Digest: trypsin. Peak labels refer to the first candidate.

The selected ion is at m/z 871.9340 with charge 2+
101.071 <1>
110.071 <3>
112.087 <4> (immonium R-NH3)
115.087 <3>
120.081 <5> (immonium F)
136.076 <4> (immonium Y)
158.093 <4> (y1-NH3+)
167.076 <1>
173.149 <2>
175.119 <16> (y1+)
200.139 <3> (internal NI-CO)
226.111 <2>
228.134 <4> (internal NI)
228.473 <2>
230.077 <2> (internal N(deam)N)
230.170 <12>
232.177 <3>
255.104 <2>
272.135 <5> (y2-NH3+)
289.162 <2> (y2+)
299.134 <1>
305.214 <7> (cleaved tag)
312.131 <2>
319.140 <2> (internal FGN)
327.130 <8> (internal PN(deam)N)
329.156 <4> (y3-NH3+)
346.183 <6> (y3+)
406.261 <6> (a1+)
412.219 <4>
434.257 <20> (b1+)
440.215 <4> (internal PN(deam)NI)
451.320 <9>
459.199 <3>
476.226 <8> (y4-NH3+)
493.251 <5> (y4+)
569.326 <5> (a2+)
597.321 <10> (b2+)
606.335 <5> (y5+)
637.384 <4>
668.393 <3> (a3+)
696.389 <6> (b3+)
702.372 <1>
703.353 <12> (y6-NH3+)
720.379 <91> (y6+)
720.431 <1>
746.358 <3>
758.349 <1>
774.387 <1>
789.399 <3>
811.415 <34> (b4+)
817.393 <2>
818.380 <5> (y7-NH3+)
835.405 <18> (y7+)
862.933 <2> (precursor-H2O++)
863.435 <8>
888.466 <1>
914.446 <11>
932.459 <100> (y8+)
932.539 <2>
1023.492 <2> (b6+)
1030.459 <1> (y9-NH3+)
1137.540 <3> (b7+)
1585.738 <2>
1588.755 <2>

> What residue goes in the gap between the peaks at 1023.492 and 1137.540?
Gap of 114.048 observed, consistent with residue mass 114.043 for asparagine (N).

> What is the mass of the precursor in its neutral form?
1741.853 Da; that is (m/z − 1.00728) times 2.

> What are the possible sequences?
(tmtpro)-EYVDPN(deam)NIFGNR - high